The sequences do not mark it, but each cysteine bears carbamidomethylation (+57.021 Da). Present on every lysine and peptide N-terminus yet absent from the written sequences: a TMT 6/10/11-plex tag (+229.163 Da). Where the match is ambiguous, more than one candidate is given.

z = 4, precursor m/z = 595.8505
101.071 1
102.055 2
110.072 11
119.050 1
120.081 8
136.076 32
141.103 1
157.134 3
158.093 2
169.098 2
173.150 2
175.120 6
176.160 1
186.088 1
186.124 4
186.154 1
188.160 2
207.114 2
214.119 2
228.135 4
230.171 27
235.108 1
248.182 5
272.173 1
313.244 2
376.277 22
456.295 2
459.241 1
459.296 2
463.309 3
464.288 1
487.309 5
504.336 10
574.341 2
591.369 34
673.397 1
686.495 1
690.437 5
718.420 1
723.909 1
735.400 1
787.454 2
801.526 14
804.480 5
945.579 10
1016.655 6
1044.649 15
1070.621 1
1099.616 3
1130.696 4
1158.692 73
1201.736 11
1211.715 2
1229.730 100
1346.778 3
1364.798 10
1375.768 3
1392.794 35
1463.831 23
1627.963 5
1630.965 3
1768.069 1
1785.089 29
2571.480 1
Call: KVDGSVNAYAINVSQK [near certain]
Theoretical neutral mass: 2379.3730 Da
Mass error: -0.1 ppm
Protein match: U4/U6.U5 small nuclear ribonucleoprotein 27 kDa protein (SNRNP27, Q8WVK2)
Protein's organism: Homo sapiens
Measured neutral mass: 2379.373 Da
Order not shown by the fragments: K1-V2, G4-S5
Annotated peaks: immonium Q = 101.071 | immonium Y = 136.076 | internal NA-CO = 158.093 | internal NA = 186.088 | internal VN-CO = 186.124 | internal AY-CO = 207.114 | internal VN = 214.119 | internal IN = 228.135 | whole tag = 230.171 | internal AY = 235.108 | y1 = 376.277 | b5-H2O²⁺ = 464.288 | y2-NH3 = 487.309 | y2 = 504.336 | y3-NH3 = 574.341 | y3 = 591.369 | b2 = 686.495 | y4 = 690.437 | b10-NH3²⁺ = 723.909 | y5-NH3 = 787.454 | b3 = 801.526 | y5 = 804.480 | b5 = 945.579 | a6 = 1016.655 | b6 = 1044.649 | a7 = 1130.696 | b7 = 1158.692 | a8 = 1201.736 | b8-H2O = 1211.715 | b8 = 1229.730 | a9 = 1364.798 | b9-NH3 = 1375.768 | b9 = 1392.794 | b10 = 1463.831

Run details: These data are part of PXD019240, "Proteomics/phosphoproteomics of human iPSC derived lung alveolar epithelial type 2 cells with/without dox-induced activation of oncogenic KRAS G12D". The material is from Homo sapiens. Recorded for this sample: strain: iPSC line with NKX2-1 GFP and SFTPC tdTomato reporters; material: iPSC-derived alveolar epithelial type 2 cells; genotype: doxycycline-inducible KRAS G12D in AAVS1; extract: whole proteome; tmt mix: doxycycline vs vehicle. Proteolysis: trypsin. Acquisition was done on Q Exactive HF-X. Where isotope peaks gave a fragment's charge, it was converted to its singly charged m/z.